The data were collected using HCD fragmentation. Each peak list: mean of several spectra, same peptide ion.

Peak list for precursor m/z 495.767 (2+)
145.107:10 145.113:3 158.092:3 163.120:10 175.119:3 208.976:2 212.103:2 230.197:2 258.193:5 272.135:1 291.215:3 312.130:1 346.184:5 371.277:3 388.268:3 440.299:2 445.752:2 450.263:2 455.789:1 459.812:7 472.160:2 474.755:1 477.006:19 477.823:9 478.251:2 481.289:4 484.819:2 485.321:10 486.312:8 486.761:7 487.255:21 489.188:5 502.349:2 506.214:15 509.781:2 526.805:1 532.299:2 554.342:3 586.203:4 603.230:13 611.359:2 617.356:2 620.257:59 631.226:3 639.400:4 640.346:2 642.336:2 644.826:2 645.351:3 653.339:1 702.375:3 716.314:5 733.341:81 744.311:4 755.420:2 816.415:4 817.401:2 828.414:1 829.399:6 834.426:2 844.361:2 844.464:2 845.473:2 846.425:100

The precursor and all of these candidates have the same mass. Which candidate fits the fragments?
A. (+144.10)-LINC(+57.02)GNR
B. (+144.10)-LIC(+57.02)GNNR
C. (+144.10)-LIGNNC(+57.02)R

Pick A, (+144.10)-LINC(+57.02)GNR.

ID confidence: 99%
Marked peaks: 145.107 = whole tag; 158.092 = y1-NH3; 175.119 = y1; 230.197 = a1; 258.193 = b1; 272.135 = y2-NH3; 346.184 = y3; 371.277 = b2; 485.321 = b3; 486.761 = precursor-H2O(2+); 487.255 = precursor-NH3(2+); 489.188 = y4-NH3; 506.214 = y4; 603.230 = y5-NH3; 617.356 = a4; 620.257 = y5; 645.351 = b4; 702.375 = b5; 716.314 = y6-NH3; 733.341 = y6; 816.415 = b6